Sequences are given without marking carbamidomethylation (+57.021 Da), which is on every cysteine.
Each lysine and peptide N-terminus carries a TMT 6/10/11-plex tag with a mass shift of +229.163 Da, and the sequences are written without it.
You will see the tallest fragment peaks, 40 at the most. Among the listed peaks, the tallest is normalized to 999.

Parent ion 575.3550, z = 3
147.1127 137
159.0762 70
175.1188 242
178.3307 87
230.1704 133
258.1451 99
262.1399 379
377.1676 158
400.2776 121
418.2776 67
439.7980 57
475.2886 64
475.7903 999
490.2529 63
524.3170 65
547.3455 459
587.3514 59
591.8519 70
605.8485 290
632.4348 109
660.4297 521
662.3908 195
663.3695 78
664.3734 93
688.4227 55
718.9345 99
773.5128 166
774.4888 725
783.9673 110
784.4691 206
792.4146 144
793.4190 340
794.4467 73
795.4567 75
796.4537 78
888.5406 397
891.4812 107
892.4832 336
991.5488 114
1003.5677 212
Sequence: KTFDPYIIIR, 99%
Modified residues: only the fixed ones | Elemental formula: C77[13C]8H136N16[15N]2O19 | Matched intensity: 36% | Bond coverage: 7 of 9 | From protein: KRR1 small subunit processome component homolog (KRR1, Q13601) | Residues: 106-115 | Taxon: Homo sapiens
Labelled peaks: 175.1188 (y(1)); 230.1704 (cleaved tag); 418.2776 (b(3)(2+)); 475.7903 (b(4)(2+)); 524.3170 (b(5)(2+)); 605.8485 (b(6)(2+)); 662.3908 (b(7)(2+)); 718.9345 (b(8)(2+)); 774.4888 (y(6))

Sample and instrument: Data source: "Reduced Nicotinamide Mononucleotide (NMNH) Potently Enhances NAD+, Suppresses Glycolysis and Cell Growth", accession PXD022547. Species of origin: Homo sapiens. Proteins were cut into peptides with trypsin. Measured on Orbitrap Fusion Lumos (HCD).